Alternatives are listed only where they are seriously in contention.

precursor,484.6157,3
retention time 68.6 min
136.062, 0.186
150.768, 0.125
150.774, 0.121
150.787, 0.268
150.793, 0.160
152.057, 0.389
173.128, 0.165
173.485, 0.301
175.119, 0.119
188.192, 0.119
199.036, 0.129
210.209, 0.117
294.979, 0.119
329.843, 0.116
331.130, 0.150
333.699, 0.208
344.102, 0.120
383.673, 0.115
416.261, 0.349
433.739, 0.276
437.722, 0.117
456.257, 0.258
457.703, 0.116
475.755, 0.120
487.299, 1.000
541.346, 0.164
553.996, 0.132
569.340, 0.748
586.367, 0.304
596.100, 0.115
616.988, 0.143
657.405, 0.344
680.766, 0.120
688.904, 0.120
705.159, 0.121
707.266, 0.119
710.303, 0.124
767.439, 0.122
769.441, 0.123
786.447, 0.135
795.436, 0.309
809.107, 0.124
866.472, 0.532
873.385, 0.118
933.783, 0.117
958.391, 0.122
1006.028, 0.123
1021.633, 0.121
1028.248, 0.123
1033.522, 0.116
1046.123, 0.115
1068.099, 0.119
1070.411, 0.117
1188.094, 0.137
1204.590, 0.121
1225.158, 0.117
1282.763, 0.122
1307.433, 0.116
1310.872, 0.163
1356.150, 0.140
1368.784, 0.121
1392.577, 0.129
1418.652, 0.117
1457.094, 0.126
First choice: LRGELPEAVALQR - high, 99%
PTMs: none; Monoisotopic mass: 1450.8256 Da; Measured neutral mass: 1450.825 Da; Order not fixed by the main ion series: L1-E4, L11-Q12
Labelled peaks: y4 487.30, b5 569.34, b8 866.47, y3 416.26, y6 657.41, b7 795.44, y5 586.37, b8++ 433.74, b4 456.26, b6++ 333.70, a5 541.35, y7 786.45, a7 767.44, y1 175.12

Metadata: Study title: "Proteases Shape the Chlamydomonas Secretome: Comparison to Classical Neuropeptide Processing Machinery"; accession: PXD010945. Source species: Chlamydomonas reinhardtii. Sample conditions: material: soluble secretome of mating gametes; extract: SDS-PAGE gel slice, tryptic digest. The peptides come from proteins digested with trypsin. Acquisition instrument: Orbitrap Fusion.